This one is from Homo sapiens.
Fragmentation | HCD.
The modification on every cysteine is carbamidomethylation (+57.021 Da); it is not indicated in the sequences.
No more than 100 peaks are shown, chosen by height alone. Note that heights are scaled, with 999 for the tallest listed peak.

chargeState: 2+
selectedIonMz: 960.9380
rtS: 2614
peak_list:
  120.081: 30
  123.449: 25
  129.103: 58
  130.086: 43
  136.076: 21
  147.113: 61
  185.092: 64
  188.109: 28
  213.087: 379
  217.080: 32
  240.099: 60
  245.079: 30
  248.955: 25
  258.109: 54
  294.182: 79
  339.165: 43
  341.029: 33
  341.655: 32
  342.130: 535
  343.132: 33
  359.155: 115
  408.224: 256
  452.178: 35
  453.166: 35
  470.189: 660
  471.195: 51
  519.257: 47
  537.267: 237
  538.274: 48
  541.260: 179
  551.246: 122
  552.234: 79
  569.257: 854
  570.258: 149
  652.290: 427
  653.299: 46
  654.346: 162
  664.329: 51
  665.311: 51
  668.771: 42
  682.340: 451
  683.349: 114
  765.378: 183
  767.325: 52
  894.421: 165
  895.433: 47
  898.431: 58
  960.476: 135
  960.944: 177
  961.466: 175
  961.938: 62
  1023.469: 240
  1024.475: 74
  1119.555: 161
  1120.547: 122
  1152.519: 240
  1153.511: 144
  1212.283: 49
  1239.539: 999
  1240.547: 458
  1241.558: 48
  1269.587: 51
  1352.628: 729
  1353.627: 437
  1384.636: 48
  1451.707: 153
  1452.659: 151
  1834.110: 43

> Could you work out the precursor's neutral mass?
Subtract 1.00728 from the m/z and multiply the result by 2: 1919.861 Da.

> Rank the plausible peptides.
{"PDEQVLSEEEIDENFK": 0.99}

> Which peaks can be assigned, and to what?
mz,ion
1239.539,y_10
569.257,b_5
1352.628,y_11
470.189,b_4
342.130,b_3
1240.547,y_10 isotope
682.340,b_6
1353.627,y_11 isotope
652.290,y_5
213.087,b_2
408.224,y_3
1152.519,y_9
1023.469,y_8
537.267,y_4
765.378,y_6
541.260,a_5
960.944,p^2
894.421,y_7
654.346,a_6
1451.707,y_12
570.258,b_5 isotope
551.246,b_5-H2O
683.349,b_6 isotope
294.182,y_2
552.234,b_5-NH3
1024.475,y_8 isotope
185.092,a_2
147.113,y_1
240.099,int(EQ-H2O)
129.103,y_1-H2O
258.109,int(EQ)
665.311,b_6-NH3
664.329,b_6-H2O
1269.587,b_11
471.195,b_4 isotope
538.274,y_4 isotope
1241.558,y_10 2nd isotope
519.257,y_4-H2O
653.299,y_5 isotope
130.086,y_1-NH3
452.178,b_4-H2O
453.166,b_4-NH3
343.132,b_3 isotope
217.080,int(SE)
245.079,int(DE)
120.081,imm F

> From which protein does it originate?
Calpain-1 catalytic subunit (CAPN1, P07384), residues 533 to 548.

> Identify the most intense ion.
m/z 1239.539: y_10, the last 10 residues (SEEEIDENFK), charge 1+.

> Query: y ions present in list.
y1, y2, y3, y4, y5, y6, y7, y8, y9, y10, y11 and y12.